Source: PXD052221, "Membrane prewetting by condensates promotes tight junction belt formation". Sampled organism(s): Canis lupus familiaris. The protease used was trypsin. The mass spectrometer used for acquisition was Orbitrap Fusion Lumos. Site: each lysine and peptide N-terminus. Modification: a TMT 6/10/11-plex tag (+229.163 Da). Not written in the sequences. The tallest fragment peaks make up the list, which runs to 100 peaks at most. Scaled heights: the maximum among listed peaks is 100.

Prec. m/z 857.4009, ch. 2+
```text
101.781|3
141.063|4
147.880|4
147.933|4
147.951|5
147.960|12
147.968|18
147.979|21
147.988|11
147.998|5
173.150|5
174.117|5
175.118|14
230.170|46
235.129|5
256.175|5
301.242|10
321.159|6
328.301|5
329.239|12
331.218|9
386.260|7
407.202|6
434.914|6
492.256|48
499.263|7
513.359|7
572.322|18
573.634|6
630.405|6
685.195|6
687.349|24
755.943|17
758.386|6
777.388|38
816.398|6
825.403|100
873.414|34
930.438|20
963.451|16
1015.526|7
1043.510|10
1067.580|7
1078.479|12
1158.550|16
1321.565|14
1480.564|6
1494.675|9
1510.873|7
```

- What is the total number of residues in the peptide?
  14 residues.

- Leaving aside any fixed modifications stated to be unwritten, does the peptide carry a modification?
  Yes. Present: oxidation on M11.

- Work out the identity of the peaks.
  y1 (175.118) | b1 (329.239) | b2 (386.260) | b4 (572.322) | b5 (687.349) | b6 (758.386) | b7 (873.414) | b8 (930.438) | b9 (1043.510) | b10 (1158.550) | y2-17 (321.159) | y4-64 (492.256) | y7-64 (777.388) | y9-64 (963.451) | y10-64 (1078.479) | y13-64 (1321.565) | a1 (301.242) | a9 (1015.526) | parent-64(2+) (825.403) | cleaved tag (230.170)

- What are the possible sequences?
  * VGADDADGIDM(ox)AYR (prob. 0.99)

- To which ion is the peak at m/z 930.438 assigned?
  m/z 930.438: b8, the first 8 residues (VGADDADG), charge 1+.